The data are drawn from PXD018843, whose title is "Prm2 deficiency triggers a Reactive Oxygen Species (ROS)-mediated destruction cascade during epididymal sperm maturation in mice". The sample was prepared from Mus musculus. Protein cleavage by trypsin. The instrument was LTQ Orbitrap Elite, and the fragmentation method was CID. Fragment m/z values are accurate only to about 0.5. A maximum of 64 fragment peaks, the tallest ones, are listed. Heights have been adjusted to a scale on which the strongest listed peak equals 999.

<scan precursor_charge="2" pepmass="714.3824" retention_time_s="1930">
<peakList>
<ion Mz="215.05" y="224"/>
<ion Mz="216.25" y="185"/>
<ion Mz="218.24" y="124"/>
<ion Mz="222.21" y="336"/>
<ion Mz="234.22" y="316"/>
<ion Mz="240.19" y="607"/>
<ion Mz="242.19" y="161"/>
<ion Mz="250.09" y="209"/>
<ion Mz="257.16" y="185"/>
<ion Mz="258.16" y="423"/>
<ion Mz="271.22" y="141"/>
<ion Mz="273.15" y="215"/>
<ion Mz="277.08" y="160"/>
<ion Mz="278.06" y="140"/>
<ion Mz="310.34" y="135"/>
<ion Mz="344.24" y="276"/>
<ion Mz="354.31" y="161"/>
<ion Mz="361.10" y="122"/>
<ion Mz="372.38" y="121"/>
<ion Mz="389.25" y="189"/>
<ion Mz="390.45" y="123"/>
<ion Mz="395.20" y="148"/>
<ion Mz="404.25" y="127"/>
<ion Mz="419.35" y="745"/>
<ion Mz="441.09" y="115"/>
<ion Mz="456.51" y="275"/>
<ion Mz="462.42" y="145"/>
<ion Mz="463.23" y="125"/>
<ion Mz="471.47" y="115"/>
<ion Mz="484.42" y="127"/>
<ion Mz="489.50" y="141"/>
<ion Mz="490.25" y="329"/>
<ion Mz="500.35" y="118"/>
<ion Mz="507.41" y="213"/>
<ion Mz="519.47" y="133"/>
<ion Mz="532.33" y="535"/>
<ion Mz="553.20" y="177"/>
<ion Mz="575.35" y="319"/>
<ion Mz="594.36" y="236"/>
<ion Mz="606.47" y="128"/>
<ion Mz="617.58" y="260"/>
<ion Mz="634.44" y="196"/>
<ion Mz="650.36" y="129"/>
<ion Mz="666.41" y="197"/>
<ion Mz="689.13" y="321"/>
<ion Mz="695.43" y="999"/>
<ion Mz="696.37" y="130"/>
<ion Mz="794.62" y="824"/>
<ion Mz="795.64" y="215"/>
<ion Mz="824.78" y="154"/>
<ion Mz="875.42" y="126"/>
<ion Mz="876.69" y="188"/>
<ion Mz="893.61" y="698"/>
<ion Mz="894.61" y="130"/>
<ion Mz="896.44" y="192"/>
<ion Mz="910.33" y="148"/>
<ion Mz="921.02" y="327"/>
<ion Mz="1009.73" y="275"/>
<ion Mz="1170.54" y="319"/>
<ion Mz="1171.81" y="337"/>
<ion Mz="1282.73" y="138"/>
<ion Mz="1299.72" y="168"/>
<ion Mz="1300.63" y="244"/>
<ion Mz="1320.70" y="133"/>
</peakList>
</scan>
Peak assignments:
* 234.22 = y(2)+
* 419.35 = y(4)+
* 532.33 = y(5)+
* 695.43 = y(6)+
* 794.62 = y(7)+
* 893.61 = y(8)+
* 1170.54 = y(10)+
* 1299.72 = y(11)+
* 650.36 = y(11)++
* 258.16 = b(2)+
* 372.38 = b(3)+
* 634.44 = b(5)+
* 896.44 = b(7)+
* 1009.73 = b(8)+
* 1282.73 = y(11)-NH3+
* 240.19 = b(2)-H2O+
* 354.31 = b(3)-H2O+
* 507.41 = a(4)+
* 606.47 = a(5)+
* 344.24 = a(3)+ or y(3)-H2O+
* 696.37 = y(6)+ iso1
* 795.64 = y(7)+ iso1
* 894.61 = y(8)+ iso1
First choice: KENYVVYLGQSK [almost certain, 99%]
Calculated monoisotopic mass: 1426.7456 Da
Precursor mass error: +3.2 ppm
Share of listed intensity explained: 51%
Neutral mass: 1426.750 Da